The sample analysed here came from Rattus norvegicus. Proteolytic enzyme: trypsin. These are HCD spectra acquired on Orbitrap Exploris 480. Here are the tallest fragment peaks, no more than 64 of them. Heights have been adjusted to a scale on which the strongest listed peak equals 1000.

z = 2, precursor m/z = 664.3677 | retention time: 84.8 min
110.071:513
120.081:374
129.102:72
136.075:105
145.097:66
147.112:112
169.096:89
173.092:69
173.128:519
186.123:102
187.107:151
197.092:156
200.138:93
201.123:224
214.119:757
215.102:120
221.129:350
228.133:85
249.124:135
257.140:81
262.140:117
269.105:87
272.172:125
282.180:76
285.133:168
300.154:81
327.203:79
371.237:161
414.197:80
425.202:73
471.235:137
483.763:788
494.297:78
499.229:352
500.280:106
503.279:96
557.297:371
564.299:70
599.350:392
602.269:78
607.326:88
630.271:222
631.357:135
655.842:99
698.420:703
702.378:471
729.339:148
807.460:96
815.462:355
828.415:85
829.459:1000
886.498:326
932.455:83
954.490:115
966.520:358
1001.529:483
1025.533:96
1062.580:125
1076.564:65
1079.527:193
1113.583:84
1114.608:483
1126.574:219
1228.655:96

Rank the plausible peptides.
1. VNLDALAQQLDK 0.99

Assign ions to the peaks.
* 129.10 = y1-H2O
* 147.11 = y1
* 186.12 = a2
* 197.09 = b2-NH3
* 214.12 = b2
* 262.14 = y2
* 300.15 = internal LDA
* 327.20 = b3
* 414.20 = internal NLDA
* 425.20 = b4-NH3
* 503.28 = y4
* 702.38 = y6
* 815.46 = y7
* 886.50 = y8
* 1001.53 = y9
* 1114.61 = y10
* 1228.66 = y11

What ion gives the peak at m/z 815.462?
That peak, m/z 815.462, is y7: the last 7 residues (LAQQLDK), charge 1+.

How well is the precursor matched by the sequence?
The theoretical value, m/z 664.3644, yields a relative error of +4.9 ppm.